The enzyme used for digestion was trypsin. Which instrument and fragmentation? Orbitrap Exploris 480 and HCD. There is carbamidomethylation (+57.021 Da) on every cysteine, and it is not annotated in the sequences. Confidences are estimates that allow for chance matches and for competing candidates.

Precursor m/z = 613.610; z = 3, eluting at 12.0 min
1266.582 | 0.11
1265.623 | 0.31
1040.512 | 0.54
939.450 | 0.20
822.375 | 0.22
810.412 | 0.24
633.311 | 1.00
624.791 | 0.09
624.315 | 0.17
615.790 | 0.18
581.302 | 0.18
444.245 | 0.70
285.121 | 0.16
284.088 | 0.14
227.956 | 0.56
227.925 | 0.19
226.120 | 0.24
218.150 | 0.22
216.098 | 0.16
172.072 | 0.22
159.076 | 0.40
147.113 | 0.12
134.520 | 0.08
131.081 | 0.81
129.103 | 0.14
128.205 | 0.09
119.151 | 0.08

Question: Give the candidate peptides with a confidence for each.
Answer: SAGNEDPQTETQHPEAK (confidence 99%)

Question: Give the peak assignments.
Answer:
* 129.103 = y1-H2O
* 131.081 = a2
* 147.113 = y1
* 159.076 = b2
* 172.072 = internal GN
* 216.098 = b3
* 218.150 = y2
* 226.120 = internal PQ
* 444.245 = y4
* 581.302 = y5
* 624.791 = y11-NH3++
* 633.311 = y11++
* 810.412 = y7
* 939.450 = y8
* 1040.512 = y9
* 1265.623 = y11

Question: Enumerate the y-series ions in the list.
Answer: y1, y2, y4, y5, y7, y8, y9 and y11.